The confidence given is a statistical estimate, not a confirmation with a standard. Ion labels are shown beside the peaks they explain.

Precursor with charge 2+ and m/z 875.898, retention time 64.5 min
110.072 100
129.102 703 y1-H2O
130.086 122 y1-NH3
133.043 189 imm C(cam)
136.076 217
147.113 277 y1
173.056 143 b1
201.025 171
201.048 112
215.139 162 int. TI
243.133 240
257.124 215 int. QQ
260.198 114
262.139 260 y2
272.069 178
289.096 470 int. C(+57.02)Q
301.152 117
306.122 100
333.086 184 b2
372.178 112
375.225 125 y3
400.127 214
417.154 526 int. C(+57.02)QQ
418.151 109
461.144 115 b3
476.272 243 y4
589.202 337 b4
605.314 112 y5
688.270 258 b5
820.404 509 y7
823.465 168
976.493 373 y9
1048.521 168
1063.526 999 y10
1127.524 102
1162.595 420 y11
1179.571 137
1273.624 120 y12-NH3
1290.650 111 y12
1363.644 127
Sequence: (+43.01)-EC(+57.02)QQVSGVSQETIDK
Estimated probability: 0.90
Molecular formula: C69H115N21O30S | Monoisotopic mass: 1749.7839 Da | Intensity explained: 74% | Cleavages seen: 12 of 14 | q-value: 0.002 | Neutral mass: 1749.781 Da

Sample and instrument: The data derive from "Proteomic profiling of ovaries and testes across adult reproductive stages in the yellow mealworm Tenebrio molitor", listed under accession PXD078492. Origin (species): Tenebrio molitor. The sample: material: ovary; time: 1 days post-eclosion. The peptides come from proteins digested with trypsin. Run on Q Exactive HF, fragmented with HCD.